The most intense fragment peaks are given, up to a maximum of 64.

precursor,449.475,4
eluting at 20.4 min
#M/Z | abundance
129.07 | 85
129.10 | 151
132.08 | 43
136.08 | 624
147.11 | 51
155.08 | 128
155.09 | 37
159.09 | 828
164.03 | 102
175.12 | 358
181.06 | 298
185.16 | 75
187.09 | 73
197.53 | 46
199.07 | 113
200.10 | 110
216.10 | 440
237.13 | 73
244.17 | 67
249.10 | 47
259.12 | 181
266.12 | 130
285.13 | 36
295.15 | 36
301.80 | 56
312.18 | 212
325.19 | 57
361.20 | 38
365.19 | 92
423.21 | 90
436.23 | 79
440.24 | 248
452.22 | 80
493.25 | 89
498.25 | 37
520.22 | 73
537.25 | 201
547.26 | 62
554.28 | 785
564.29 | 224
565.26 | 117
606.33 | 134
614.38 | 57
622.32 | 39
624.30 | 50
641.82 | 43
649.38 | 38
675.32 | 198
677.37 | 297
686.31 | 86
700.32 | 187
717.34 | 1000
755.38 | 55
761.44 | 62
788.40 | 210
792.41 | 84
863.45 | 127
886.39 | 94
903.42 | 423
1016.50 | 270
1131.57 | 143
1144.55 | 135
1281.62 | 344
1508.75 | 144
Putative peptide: SQAGAVHQLWYNQHR (high)
Mods: none | Elemental formula: C79H115N27O22 | Share of listed intensity explained: 65% | Backbone bonds with an ion: 10 of 14 | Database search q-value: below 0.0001 | Source protein: Dynamin-type G domain-containing protein (SMACR_01873, A0A8S8ZY90) | Observed mass: 1793.871 Da | Order not shown by the fragments: S1-Q2, G4-V6, H7-Q8
Peaks accounted for: {"AG internal": 129.07, "immonium Y": 136.08, "immonium W": 159.09, "y1": 175.12, "b2-NH3": 199.07, "QA internal": 200.10, "b2": 216.10, "VH internal": 237.13, "HQ internal": 266.12, "y2-NH3": 295.15, "y2": 312.18, "VHQ internal": 365.19, "y3-NH3": 423.21, "AVHQ internal": 436.23, "y3": 440.24, "y6 2+": 452.22, "y4-NH3": 537.25, "y4": 554.28, "y5-NH3": 700.32, "y5": 717.34, "y6-NH3": 886.39, "y6": 903.42, "y7": 1016.50, "y9": 1281.62, "y12": 1508.75}

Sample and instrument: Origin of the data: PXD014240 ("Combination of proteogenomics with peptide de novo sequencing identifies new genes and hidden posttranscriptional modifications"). The sample was obtained from Sordaria macrospora. Experimental condition: strain: R19027 (wild type); genotype: wild type; genome: PRJNA391581; material: mycelium; time: 7 days; medium: BMM liquid medium; method: trypsin digestion, pH 8. Proteolysis was carried out with trypsin.